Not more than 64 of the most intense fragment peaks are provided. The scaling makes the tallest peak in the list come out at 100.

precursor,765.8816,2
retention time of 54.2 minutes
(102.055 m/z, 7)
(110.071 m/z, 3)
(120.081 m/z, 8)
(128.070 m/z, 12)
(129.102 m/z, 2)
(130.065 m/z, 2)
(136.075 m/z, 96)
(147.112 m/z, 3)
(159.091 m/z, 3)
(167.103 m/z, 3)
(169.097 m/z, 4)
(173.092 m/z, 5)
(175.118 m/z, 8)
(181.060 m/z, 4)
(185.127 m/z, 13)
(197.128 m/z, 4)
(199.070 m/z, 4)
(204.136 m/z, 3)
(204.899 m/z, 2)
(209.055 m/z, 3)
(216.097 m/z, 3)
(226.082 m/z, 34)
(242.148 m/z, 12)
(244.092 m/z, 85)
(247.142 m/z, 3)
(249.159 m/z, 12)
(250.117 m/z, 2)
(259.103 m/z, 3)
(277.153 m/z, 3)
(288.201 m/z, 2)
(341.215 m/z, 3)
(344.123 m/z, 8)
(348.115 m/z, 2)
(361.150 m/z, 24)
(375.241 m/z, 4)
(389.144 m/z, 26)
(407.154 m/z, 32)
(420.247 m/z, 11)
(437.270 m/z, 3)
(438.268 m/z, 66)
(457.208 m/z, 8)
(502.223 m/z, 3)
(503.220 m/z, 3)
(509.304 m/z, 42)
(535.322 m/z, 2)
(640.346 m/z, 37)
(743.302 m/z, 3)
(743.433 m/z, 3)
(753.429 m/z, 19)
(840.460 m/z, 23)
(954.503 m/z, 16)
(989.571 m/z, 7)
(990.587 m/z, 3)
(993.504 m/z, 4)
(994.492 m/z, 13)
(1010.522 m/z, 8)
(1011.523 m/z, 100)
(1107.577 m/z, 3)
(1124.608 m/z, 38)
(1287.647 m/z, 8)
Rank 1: ENYLGNSLMAPVGR[Label:13C(6)15N(4)], near certain, 99%
Molecular formula: C59[13C]6H105N15[15N]4O21S; Calculated mass: 1529.7536 Da; Source protein: Multiple myeloma tumor-associated protein 2 (MMTAG2, Q9BU76); Species: Homo sapiens; Precursor neutral mass: 1529.749 Da; Order not shown by the fragments: E1-N2
Fragment annotation: 1011.523 [y10], 136.075 [immonium Y], 244.092 [b2], 438.268 [y4], 509.304 [y5], 1124.608 [y11], 640.346 [y6], 226.082 [b2-H2O], 407.154 [b3], 389.144 [b3-H2O], 840.460 [y8], 753.429 [y7], 954.503 [y9], 185.127 [y1], 994.492 [y10-NH3], 242.148 [y2], 249.159 [int. YL-CO], 102.055 [a1], 197.128 [int. PV], 169.097 [int. AP], 259.103 [int. GNS], 341.215 [y3], 216.097 [a2], 1107.577 [y11-NH3], 502.223 [b4-H2O], 277.153 [int. YL]

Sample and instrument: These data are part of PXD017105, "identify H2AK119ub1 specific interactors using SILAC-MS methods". Source organism: Homo sapiens. Experimental condition: strain: HEK293T; material: nuclear extract pull-down; extract: mononucleosome pull-down, in-gel digest; bait: H2AK119ub1 mononucleosome and unmodified H2A mononucleosome mixed. Enzyme used for proteolysis: trypsin. Fragmentation was carried out by HCD, with Q Exactive as the instrument.